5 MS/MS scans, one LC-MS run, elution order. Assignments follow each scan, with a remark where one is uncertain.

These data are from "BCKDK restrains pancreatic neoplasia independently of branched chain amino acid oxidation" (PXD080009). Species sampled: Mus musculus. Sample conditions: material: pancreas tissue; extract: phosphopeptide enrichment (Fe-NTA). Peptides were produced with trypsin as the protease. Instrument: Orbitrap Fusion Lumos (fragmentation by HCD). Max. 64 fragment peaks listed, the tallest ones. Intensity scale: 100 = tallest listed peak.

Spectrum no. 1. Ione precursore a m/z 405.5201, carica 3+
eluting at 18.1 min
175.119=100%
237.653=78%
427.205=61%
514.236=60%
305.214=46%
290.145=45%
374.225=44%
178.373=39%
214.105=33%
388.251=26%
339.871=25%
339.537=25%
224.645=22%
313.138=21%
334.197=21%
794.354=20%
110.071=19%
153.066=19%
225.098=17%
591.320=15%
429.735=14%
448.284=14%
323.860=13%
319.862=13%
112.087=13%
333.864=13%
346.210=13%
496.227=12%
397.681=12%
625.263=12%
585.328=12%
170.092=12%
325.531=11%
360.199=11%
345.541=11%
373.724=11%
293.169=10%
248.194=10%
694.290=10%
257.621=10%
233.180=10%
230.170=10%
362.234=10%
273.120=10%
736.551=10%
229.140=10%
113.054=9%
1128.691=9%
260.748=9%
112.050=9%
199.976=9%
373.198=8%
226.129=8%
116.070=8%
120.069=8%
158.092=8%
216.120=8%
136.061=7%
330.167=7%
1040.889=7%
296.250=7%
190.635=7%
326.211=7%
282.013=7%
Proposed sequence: (+304.21)-T(+79.97)SQSHDR
Posterior probability: 70%
Close rivals: (+304.21)-TS(+79.97)QSHDR 25%
The peaks do not settle the modification site.
Annotation for the leading candidate:
175.119=100% <y(1)>
237.653=78% <unassigned>
427.205=61% <y(3)>
514.236=60% <y(4)>
305.214=46% <cleaved tag>
290.145=45% <y(2)>
374.225=44% <unassigned>
178.373=39% <unassigned>
214.105=33% <y(3)²⁺>
388.251=26% <unassigned>
339.871=25% <unassigned>
339.537=25% <unassigned>
224.645=22% <unassigned>
313.138=21% <y(5)-NH3²⁺>
334.197=21% <unassigned>
794.354=20% <unassigned>
110.071=19% <imm(H)>
153.066=19% <unassigned>
225.098=17% <unassigned>
591.320=15% <unassigned>
429.735=14% <unassigned>
448.284=14% <unassigned>
323.860=13% <unassigned>
319.862=13% <unassigned>
112.087=13% <imm(R-NH3)>
333.864=13% <unassigned>
346.210=13% <unassigned>
496.227=12% <y(4)-H2O>
397.681=12% <unassigned>
625.263=12% <y(5)-NH3>
585.328=12% <unassigned>
170.092=12% <unassigned>
325.531=11% <unassigned>
360.199=11% <unassigned>
345.541=11% <unassigned>
373.724=11% <unassigned>
293.169=10% <unassigned>
248.194=10% <unassigned>
694.290=10% <unassigned>
257.621=10% <y(4)²⁺>
233.180=10% <unassigned>
230.170=10% <unassigned>
362.234=10% <unassigned>
273.120=10% <y(2)-NH3>
736.551=10% <unassigned>
229.140=10% <unassigned>
113.054=9% <unassigned>
1128.691=9% <unassigned>
260.748=9% <unassigned>
112.050=9% <unassigned>
199.976=9% <unassigned>
373.198=8% <unassigned>
226.129=8% <unassigned>
116.070=8% <unassigned>
120.069=8% <unassigned>
158.092=8% <y(1)-NH3>
216.120=8% <unassigned>
136.061=7% <unassigned>
330.167=7% <unassigned>
1040.889=7% <unassigned>
296.250=7% <unassigned>
190.635=7% <unassigned>
326.211=7% <unassigned>
282.013=7% <unassigned>

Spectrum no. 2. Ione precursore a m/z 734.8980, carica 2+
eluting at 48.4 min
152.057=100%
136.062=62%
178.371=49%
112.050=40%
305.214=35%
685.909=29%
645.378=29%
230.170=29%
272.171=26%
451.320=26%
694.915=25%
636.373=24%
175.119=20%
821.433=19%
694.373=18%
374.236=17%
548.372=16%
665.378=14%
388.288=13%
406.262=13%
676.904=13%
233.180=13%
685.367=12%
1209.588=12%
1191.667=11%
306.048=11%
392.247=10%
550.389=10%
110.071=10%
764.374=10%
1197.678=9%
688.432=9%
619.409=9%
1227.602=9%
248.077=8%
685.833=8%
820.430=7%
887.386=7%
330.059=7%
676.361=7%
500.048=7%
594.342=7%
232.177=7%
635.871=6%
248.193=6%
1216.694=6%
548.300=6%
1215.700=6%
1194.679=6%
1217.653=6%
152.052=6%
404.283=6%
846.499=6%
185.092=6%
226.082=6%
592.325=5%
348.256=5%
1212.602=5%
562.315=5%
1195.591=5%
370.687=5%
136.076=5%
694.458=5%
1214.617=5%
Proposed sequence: (+304.21)-TTSASS(+79.97)VK(+304.21)
Posterior probability: 80%
Close rivals: (+304.21)-TTSAS(+79.97)SVK(+304.21) 10%
The peaks do not settle the modification site.
Annotation for the leading candidate:
152.057=100% <unassigned>
136.062=62% <unassigned>
178.371=49% <unassigned>
112.050=40% <unassigned>
305.214=35% <cleaved tag>
685.909=29% <precursor-H3PO4²⁺>
645.378=29% <unassigned>
230.170=29% <unassigned>
272.171=26% <unassigned>
451.320=26% <y(1)>
694.915=25% <unassigned>
636.373=24% <unassigned>
175.119=20% <unassigned>
821.433=19% <b(6)-H3PO4>
694.373=18% <unassigned>
374.236=17% <unassigned>
548.372=16% <unassigned>
665.378=14% <b(4)>
388.288=13% <unassigned>
406.262=13% <b(1)>
676.904=13% <unassigned>
233.180=13% <unassigned>
685.367=12% <unassigned>
1209.588=12% <unassigned>
1191.667=11% <unassigned>
306.048=11% <unassigned>
392.247=10% <unassigned>
550.389=10% <y(2)>
110.071=10% <unassigned>
764.374=10% <unassigned>
1197.678=9% <unassigned>
688.432=9% <unassigned>
619.409=9% <y(3)-H3PO4>
1227.602=9% <unassigned>
248.077=8% <unassigned>
685.833=8% <unassigned>
820.430=7% <unassigned>
887.386=7% <unassigned>
330.059=7% <unassigned>
676.361=7% <unassigned>
500.048=7% <unassigned>
594.342=7% <b(3)>
232.177=7% <unassigned>
635.871=6% <unassigned>
248.193=6% <unassigned>
1216.694=6% <unassigned>
548.300=6% <unassigned>
1215.700=6% <unassigned>
1194.679=6% <unassigned>
1217.653=6% <unassigned>
152.052=6% <unassigned>
404.283=6% <unassigned>
846.499=6% <unassigned>
185.092=6% <unassigned>
226.082=6% <unassigned>
592.325=5% <unassigned>
348.256=5% <unassigned>
1212.602=5% <unassigned>
562.315=5% <unassigned>
1195.591=5% <unassigned>
370.687=5% <unassigned>
136.076=5% <unassigned>
694.458=5% <unassigned>
1214.617=5% <unassigned>

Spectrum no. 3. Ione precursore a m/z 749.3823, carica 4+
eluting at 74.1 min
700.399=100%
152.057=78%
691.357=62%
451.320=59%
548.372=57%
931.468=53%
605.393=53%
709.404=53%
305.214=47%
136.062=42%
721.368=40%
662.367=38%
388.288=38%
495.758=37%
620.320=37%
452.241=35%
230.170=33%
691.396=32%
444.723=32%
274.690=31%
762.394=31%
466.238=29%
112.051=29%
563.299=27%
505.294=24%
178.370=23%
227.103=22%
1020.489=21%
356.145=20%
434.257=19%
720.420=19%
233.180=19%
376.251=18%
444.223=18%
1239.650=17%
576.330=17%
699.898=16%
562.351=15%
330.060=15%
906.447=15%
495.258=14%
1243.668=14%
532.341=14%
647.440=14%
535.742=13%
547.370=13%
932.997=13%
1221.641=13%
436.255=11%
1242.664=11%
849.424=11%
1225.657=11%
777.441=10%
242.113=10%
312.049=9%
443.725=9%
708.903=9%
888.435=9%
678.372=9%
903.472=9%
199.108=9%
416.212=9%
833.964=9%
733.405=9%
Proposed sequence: (+304.21)-AEADASGNLTK(+304.21)ES(+79.97)PDTNGPK(+304.21)
Posterior probability: 90%
Modified residues: a TMTpro tag on the N-terminus, a TMTpro tag on K11, phosphorylation on S13 and a TMTpro tag on K20 | Share of listed intensity explained: 30% | Order not shown by the fragments: L9-K11, E12-N17
Annotation:
700.399=100% <unassigned>
152.057=78% <unassigned>
691.357=62% <b(4)>
451.320=59% <y(1)>
548.372=57% <y(2)>
931.468=53% <unassigned>
605.393=53% <y(3)>
709.404=53% <unassigned>
305.214=47% <cleaved tag>
136.062=42% <unassigned>
721.368=40% <unassigned>
662.367=38% <unassigned>
388.288=38% <unassigned>
495.758=37% <unassigned>
620.320=37% <unassigned>
452.241=35% <unassigned>
230.170=33% <unassigned>
691.396=32% <unassigned>
444.723=32% <unassigned>
274.690=31% <y(2)²⁺>
762.394=31% <b(5)>
466.238=29% <unassigned>
112.051=29% <unassigned>
563.299=27% <unassigned>
505.294=24% <b(2)>
178.370=23% <unassigned>
227.103=22% <unassigned>
1020.489=21% <b(8)>
356.145=20% <unassigned>
434.257=19% <unassigned>
720.420=19% <unassigned>
233.180=19% <unassigned>
376.251=18% <b(1)>
444.223=18% <unassigned>
1239.650=17% <unassigned>
576.330=17% <b(3)>
699.898=16% <unassigned>
562.351=15% <unassigned>
330.060=15% <unassigned>
906.447=15% <b(7)>
495.258=14% <unassigned>
1243.668=14% <unassigned>
532.341=14% <unassigned>
647.440=14% <internal LTK(+304.21)>
535.742=13% <unassigned>
547.370=13% <unassigned>
932.997=13% <b(13)-H3PO4²⁺>
1221.641=13% <unassigned>
436.255=11% <unassigned>
1242.664=11% <unassigned>
849.424=11% <b(6)>
1225.657=11% <unassigned>
777.441=10% <unassigned>
242.113=10% <unassigned>
312.049=9% <unassigned>
443.725=9% <unassigned>
708.903=9% <unassigned>
888.435=9% <b(7)-H2O>
678.372=9% <unassigned>
903.472=9% <unassigned>
199.108=9% <unassigned>
416.212=9% <unassigned>
833.964=9% <b(11)²⁺>
733.405=9% <unassigned>

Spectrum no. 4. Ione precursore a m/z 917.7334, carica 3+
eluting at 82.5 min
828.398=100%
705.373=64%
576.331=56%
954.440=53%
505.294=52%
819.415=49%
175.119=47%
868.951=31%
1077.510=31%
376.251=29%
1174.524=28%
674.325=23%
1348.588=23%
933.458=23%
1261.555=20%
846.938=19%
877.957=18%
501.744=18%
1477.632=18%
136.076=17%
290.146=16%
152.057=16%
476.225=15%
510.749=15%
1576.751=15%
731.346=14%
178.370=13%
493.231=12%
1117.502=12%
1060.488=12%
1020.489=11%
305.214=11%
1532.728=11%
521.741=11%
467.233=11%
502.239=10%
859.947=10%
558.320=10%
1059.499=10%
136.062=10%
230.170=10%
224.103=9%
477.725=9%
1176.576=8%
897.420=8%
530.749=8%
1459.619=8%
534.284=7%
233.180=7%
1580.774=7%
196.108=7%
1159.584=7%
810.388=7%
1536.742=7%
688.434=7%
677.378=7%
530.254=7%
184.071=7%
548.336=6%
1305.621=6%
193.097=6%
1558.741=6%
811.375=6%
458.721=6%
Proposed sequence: (+304.21)-AEAENNSGVESSGYGS(+79.97)PGPTWDR
Posterior probability: 99%
Modified residues: a TMTpro tag on the N-terminus and phosphorylation on S16 | Share of listed intensity explained: 70% | Order not shown by the fragments: S11-S16, P19-T20
Annotation:
828.398=100% <y(7)>
705.373=64% <b(4)>
576.331=56% <b(3)>
954.440=53% <y(9)-H3PO4>
505.294=52% <b(2)>
819.415=49% <b(5)>
175.119=47% <y(1)>
868.951=31% <unassigned>
1077.510=31% <b(8)>
376.251=29% <b(1)>
1174.524=28% <y(11)-H3PO4>
674.325=23% <y(5)>
1348.588=23% <y(13)-H3PO4>
933.458=23% <b(6)>
1261.555=20% <y(12)-H3PO4>
846.938=19% <unassigned>
877.957=18% <unassigned>
501.744=18% <unassigned>
1477.632=18% <y(14)-H3PO4>
136.076=17% <imm(Y)>
290.146=16% <y(2)>
152.057=16% <unassigned>
476.225=15% <y(3)>
510.749=15% <unassigned>
1576.751=15% <unassigned>
731.346=14% <y(6)>
178.370=13% <unassigned>
493.231=12% <unassigned>
1117.502=12% <y(10)-H3PO4>
1060.488=12% <b(8)-NH3>
1020.489=11% <b(7)>
305.214=11% <cleaved tag>
1532.728=11% <unassigned>
521.741=11% <unassigned>
467.233=11% <unassigned>
502.239=10% <unassigned>
859.947=10% <unassigned>
558.320=10% <b(3)-H2O>
1059.499=10% <b(8)-H2O>
136.062=10% <unassigned>
230.170=10% <unassigned>
224.103=9% <unassigned>
477.725=9% <y(9)-H3PO4²⁺>
1176.576=8% <b(9)>
897.420=8% <y(8)-H3PO4>
530.749=8% <unassigned>
1459.619=8% <unassigned>
534.284=7% <unassigned>
233.180=7% <unassigned>
1580.774=7% <unassigned>
196.108=7% <unassigned>
1159.584=7% <unassigned>
810.388=7% <y(7)-H2O>
1536.742=7% <unassigned>
688.434=7% <unassigned>
677.378=7% <a(4)>
530.254=7% <unassigned>
184.071=7% <unassigned>
548.336=6% <a(3)>
1305.621=6% <b(10)>
193.097=6% <unassigned>
1558.741=6% <unassigned>
811.375=6% <y(7)-NH3>
458.721=6% <unassigned>

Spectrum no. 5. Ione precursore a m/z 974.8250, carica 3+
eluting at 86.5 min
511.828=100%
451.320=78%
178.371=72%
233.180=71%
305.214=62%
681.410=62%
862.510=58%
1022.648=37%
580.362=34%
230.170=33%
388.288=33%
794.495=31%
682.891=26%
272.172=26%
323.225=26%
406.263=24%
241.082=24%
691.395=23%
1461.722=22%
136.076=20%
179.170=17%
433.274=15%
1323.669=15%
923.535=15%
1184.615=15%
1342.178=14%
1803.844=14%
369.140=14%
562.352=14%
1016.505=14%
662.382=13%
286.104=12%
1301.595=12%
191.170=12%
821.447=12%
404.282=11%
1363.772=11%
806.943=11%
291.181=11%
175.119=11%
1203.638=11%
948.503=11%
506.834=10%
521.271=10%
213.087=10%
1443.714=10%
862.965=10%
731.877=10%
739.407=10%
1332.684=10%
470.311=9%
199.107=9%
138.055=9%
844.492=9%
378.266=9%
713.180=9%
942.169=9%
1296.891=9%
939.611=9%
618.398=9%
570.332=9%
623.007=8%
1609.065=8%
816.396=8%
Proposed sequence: (+304.21)-TTK(+304.21)T(+79.97)PEDGGYTC(+57.02)EITEK(+304.21)
Posterior probability: 99%
Modified residues: a TMTpro tag on the N-terminus, a TMTpro tag on K3, phosphorylation on T4, carbamidomethylation on C12 and a TMTpro tag on K17 | Share of listed intensity explained: 41% | Order not shown by the fragments: T2-K3, T4-Y10, T11-C12
Annotation:
511.828=100% <b(4)-H3PO4²⁺>
451.320=78% <y(1)>
178.371=72% <unassigned>
233.180=71% <unassigned>
305.214=62% <cleaved tag>
681.410=62% <y(3)>
862.510=58% <unassigned>
1022.648=37% <b(4)-H3PO4>
580.362=34% <y(2)>
230.170=33% <unassigned>
388.288=33% <unassigned>
794.495=31% <y(4)>
682.891=26% <unassigned>
272.172=26% <unassigned>
323.225=26% <unassigned>
406.263=24% <b(1)>
241.082=24% <unassigned>
691.395=23% <unassigned>
1461.722=22% <unassigned>
136.076=20% <imm(Y)>
179.170=17% <unassigned>
433.274=15% <unassigned>
1323.669=15% <unassigned>
923.535=15% <y(5)>
1184.615=15% <y(7)>
1342.178=14% <unassigned>
1803.844=14% <unassigned>
369.140=14% <unassigned>
562.352=14% <y(2)-H2O>
1016.505=14% <unassigned>
662.382=13% <unassigned>
286.104=12% <unassigned>
1301.595=12% <unassigned>
191.170=12% <unassigned>
821.447=12% <unassigned>
404.282=11% <unassigned>
1363.772=11% <b(7)-H3PO4>
806.943=11% <unassigned>
291.181=11% <unassigned>
175.119=11% <unassigned>
1203.638=11% <unassigned>
948.503=11% <unassigned>
506.834=10% <unassigned>
521.271=10% <unassigned>
213.087=10% <unassigned>
1443.714=10% <unassigned>
862.965=10% <unassigned>
731.877=10% <unassigned>
739.407=10% <b(9)-H3PO4²⁺>
1332.684=10% <unassigned>
470.311=9% <b(3)²⁺>
199.107=9% <unassigned>
138.055=9% <unassigned>
844.492=9% <unassigned>
378.266=9% <a(1)>
713.180=9% <unassigned>
942.169=9% <precursor-H3PO4³⁺>
1296.891=9% <unassigned>
939.611=9% <b(3)>
618.398=9% <unassigned>
570.332=9% <unassigned>
623.007=8% <unassigned>
1609.065=8% <unassigned>
816.396=8% <unassigned>